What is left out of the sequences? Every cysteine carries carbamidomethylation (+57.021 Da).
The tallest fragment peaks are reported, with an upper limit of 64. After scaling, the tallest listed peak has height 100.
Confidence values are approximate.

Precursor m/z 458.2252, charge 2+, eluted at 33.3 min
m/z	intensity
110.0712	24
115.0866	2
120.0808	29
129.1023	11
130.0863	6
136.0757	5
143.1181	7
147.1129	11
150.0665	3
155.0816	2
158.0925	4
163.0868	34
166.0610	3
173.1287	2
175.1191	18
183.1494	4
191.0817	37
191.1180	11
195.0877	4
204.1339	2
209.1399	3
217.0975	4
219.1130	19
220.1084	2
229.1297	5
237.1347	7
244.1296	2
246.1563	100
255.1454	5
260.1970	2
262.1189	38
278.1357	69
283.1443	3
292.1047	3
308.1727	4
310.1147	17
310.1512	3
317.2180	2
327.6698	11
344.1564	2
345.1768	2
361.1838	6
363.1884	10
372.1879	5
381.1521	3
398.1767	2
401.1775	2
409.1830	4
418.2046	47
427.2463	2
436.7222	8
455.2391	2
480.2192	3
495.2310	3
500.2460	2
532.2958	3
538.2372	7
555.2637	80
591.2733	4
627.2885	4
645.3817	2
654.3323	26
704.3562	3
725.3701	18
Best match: (+43.01)-FAVHGDAR (99%)
PTMs: carbamylation on the N-terminus | Precursor error: -0.0 ppm | Intensity explained: 79% | Bonds covered: 7 of 7 | Taxon: Homo sapiens | Measured neutral mass: 914.436 Da | Residues the ladder does not order: none
Peak annotations: 175.1191 -> y(1) | 246.1563 -> y(2) | 418.2046 -> y(4) | 654.3323 -> y(6) | 327.6698 -> y(6)++ | 725.3701 -> y(7) | 363.1884 -> y(7)++ | 191.0817 -> b(1) | 262.1189 -> b(2) | 361.1838 -> b(3) | 555.2637 -> b(5) | 278.1357 -> b(5)++ | 158.0925 -> y(1)-NH3 | 229.1297 -> y(2)-NH3 | 344.1564 -> y(3)-NH3 | 401.1775 -> y(4)-NH3 | 538.2372 -> y(5)-NH3 | 163.0868 -> a(1) | 195.0877 -> internal-HG | 209.1399 -> internal-VH-CO | 237.1347 -> internal-VH | 308.1727 -> internal-AVH | 310.1147 -> internal-HGD | 381.1521 -> internal-HGDA | 409.1830 -> internal-VHGD | 110.0712 -> imm. H | 120.0808 -> imm. F

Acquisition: The sample was taken from Homo sapiens. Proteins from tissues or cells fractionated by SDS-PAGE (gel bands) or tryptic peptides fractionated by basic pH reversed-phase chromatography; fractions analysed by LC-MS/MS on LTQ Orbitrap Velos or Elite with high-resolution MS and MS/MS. Conditions of this sample: clinical group: histologically normal; time: adult; material: frontal cortex; extract: basic reversed-phase peptide fractionation; method: basic reversed-phase fractionation, LTQ Orbitrap Elite; fraction: 24. The proteins had been digested by trypsin. Precursors were fragmented using HCD.